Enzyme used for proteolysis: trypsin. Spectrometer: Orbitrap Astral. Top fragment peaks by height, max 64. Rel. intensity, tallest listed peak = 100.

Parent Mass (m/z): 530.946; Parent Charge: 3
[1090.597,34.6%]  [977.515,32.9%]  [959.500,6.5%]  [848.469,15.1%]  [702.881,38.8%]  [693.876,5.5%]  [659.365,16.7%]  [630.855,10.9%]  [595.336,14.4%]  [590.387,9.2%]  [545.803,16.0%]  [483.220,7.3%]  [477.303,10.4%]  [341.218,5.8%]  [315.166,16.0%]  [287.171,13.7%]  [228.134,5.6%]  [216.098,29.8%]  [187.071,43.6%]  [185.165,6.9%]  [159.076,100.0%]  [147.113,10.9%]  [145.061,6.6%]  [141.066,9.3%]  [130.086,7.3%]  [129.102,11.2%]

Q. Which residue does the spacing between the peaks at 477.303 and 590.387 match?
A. A gap of 113.084 fits leucine or isoleucine (L/I), residue mass 113.084.

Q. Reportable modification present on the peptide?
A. Yes, report deamidation on Q10.

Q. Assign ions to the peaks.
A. 147.113 [y1]; 477.303 [y4]; 590.387 [y5]; 848.469 [y7]; 977.515 [y8]; 1090.597 [y9]; 545.803 [y9++]; 595.336 [y10++]; 630.855 [y11++]; 659.365 [y12++]; 702.881 [y13++]; 187.071 [b2]; 129.102 [y1-H2O]; 130.086 [y1-NH3]; 959.500 [y8-H2O]; 693.876 [y13-H2O++]; 483.220 [b6-H2O]; 159.076 [a2]; 145.061 [internal SG]; 216.098 [internal ASG]; 228.134 [internal GAV]; 315.166 [internal SGAV]; 341.218 [internal GAVI]

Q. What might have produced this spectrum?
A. DASGAVIEEQ(+0.98)ITTKK
ID confidence: 95%